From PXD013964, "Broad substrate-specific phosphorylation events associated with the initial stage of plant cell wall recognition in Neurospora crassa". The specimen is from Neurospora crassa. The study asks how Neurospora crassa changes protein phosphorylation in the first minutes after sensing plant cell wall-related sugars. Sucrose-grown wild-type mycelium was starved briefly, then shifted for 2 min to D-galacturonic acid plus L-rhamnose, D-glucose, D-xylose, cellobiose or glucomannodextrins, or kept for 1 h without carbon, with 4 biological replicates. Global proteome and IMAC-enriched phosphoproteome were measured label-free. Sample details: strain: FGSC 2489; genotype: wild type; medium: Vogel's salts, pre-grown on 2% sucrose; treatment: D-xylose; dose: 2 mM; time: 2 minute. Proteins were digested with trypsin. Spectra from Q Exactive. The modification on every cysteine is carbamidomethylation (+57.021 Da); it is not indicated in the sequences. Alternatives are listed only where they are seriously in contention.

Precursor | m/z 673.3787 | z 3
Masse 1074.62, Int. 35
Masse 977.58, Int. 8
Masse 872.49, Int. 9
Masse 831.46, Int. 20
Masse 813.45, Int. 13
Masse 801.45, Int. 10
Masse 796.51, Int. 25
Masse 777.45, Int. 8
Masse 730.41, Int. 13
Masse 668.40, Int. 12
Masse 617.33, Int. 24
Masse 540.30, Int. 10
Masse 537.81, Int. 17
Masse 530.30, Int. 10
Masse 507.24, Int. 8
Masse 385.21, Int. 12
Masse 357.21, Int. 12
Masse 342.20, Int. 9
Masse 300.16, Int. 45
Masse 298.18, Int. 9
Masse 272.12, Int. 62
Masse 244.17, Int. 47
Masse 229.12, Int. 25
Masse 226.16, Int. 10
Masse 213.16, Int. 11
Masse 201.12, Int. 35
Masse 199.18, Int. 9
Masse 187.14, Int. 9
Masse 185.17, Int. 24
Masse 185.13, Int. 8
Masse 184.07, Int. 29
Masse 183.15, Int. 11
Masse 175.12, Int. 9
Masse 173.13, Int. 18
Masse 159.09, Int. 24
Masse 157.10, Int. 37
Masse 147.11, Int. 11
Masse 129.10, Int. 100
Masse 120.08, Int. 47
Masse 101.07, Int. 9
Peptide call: GVDLIADLFPSILEKYPK (fairly confident, 90%)
Chemical formula: C96H152N20O27
Backbone bonds with an ion: 8 of 17
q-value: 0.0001
From protein: alpha-1,3-glucan synthase (NCU08132, Q7S4J9)
Taxon: Neurospora crassa
Precursor neutral mass: 2017.114 Da
Order taken from the database: G1-V2, I5-F9, S11-I12, L13-Y16
Fragment assignments:
Masse 1074.62, Int. 35 [y9+]
Masse 977.58, Int. 8 [y8+]
Masse 872.49, Int. 9 [?]
Masse 831.46, Int. 20 [?]
Masse 813.45, Int. 13 [?]
Masse 801.45, Int. 10 [?]
Masse 796.51, Int. 25 [?]
Masse 777.45, Int. 8 [y6+]
Masse 730.41, Int. 13 [?]
Masse 668.40, Int. 12 [internal PSILEK]
Masse 617.33, Int. 24 [?]
Masse 540.30, Int. 10 [internal PSILE]
Masse 537.81, Int. 17 [y9++]
Masse 530.30, Int. 10 [?]
Masse 507.24, Int. 8 [?]
Masse 385.21, Int. 12 [b4+]
Masse 357.21, Int. 12 [a4+]
Masse 342.20, Int. 9 [internal DLI]
Masse 300.16, Int. 45 [internal IAD]
Masse 298.18, Int. 9 [internal PSI]
Masse 272.12, Int. 62 [b3+]
Masse 244.17, Int. 47 [y2+]
Masse 229.12, Int. 25 [internal DL]
Masse 226.16, Int. 10 [y2-H2O+]
Masse 213.16, Int. 11 [?]
Masse 201.12, Int. 35 [internal SI]
Masse 199.18, Int. 9 [?]
Masse 187.14, Int. 9 [?]
Masse 185.17, Int. 24 [?]
Masse 185.13, Int. 8 [internal IA]
Masse 184.07, Int. 29 [?]
Masse 183.15, Int. 11 [?]
Masse 175.12, Int. 9 [?]
Masse 173.13, Int. 18 [internal SI-CO]
Masse 159.09, Int. 24 [?]
Masse 157.10, Int. 37 [b2+]
Masse 147.11, Int. 11 [y1+]
Masse 129.10, Int. 100 [a2+]
Masse 120.08, Int. 47 [imm(F)]
Masse 101.07, Int. 9 [?]